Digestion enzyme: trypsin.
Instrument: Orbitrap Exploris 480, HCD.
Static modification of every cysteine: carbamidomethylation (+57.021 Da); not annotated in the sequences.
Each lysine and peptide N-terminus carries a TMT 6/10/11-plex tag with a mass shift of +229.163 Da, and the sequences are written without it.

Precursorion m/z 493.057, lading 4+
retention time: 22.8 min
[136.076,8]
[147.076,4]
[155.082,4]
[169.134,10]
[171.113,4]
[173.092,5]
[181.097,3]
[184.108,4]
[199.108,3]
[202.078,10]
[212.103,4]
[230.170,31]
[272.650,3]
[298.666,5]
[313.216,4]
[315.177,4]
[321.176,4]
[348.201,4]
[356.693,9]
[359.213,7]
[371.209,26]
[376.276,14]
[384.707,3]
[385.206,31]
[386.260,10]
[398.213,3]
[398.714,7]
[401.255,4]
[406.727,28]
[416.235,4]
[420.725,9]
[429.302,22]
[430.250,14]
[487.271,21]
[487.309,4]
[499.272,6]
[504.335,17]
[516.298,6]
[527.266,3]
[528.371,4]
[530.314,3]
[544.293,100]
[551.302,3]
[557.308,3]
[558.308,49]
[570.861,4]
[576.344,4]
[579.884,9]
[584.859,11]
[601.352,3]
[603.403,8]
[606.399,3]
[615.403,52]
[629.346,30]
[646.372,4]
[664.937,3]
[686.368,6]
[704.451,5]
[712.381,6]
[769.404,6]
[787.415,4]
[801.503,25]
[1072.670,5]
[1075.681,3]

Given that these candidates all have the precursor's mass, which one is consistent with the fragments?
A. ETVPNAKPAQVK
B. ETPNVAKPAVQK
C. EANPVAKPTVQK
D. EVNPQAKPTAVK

The peptide is EANPVAKPTVQK (C).

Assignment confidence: 99%
Ion assignments:
376.28 y1
504.34 y2
603.40 y3
704.45 y4
801.50 y5
401.26 y5(2+)
579.88 y6(2+)
615.40 y7(2+)
664.94 y8(2+)
359.21 b1
430.25 b2
544.29 b3
584.86 b7(2+)
487.31 y2-NH3
606.40 y7-H2O(2+)
527.27 b3-NH3
576.34 b7-NH3(2+)
516.30 a3
171.11 int VA
181.10 int PT-H2O
184.11 int NP-CO
199.11 int PT
212.10 int NP
429.30 int AK
528.37 int VAK
230.17 whole tag